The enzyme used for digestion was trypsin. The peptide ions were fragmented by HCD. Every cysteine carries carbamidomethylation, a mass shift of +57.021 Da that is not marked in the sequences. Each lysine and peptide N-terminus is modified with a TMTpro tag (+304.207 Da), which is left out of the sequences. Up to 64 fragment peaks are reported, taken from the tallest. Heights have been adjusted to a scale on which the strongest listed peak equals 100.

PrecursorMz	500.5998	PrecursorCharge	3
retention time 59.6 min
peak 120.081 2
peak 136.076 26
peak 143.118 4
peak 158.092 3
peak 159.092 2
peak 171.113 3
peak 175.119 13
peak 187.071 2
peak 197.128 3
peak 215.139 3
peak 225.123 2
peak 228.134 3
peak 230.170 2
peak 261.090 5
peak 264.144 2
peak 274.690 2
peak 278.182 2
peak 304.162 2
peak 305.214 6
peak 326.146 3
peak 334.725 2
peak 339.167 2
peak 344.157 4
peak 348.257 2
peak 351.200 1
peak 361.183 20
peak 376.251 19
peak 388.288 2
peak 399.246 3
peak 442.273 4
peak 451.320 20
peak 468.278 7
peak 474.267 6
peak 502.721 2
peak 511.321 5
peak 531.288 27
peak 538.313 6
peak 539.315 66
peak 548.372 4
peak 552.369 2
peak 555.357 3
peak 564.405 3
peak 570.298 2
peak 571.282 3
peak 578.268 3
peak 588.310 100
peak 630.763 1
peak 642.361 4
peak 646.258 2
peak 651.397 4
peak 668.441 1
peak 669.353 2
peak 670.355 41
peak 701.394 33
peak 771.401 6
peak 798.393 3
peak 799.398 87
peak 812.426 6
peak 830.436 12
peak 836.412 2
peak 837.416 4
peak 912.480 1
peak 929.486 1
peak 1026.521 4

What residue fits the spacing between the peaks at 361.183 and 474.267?
The spacing comes out at 113.084. That corresponds to leucine or isoleucine (L/I), residue mass 113.084.

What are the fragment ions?
136.076: Y immonium | 143.118: int(LG-CO) | 158.092: y1-NH3 | 171.113: int(LG) | 175.119: y1 | 187.071: int(GE) | 228.134: int(LGG) | 261.090: int(ME) | 304.162: y2 | 305.214: whole tag | 344.157: y3-NH3 | 348.257: a1 | 351.200: y7++ | 361.183: y3 | 376.251: b1 | 474.267: y4 | 511.321: a2 | 531.288: y5 | 539.315: b2 | 570.298: y6-H2O | 571.282: y6-NH3 | 588.310: y6 | 642.361: a3 | 670.355: b3 | 701.394: y7 | 771.401: a4 | 799.398: b4 | 812.426: y8-H2O | 830.436: y8 | 912.480: b5 | 1026.521: b7

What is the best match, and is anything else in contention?
  AYMELGGLGER (prob. 0.99)

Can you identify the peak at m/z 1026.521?
The peak at m/z 1026.521 is assigned to b7, which represents the first 7 residues (AYMELGG), charge 1+.

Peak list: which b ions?
b1, b2, b3, b4, b5 and b7.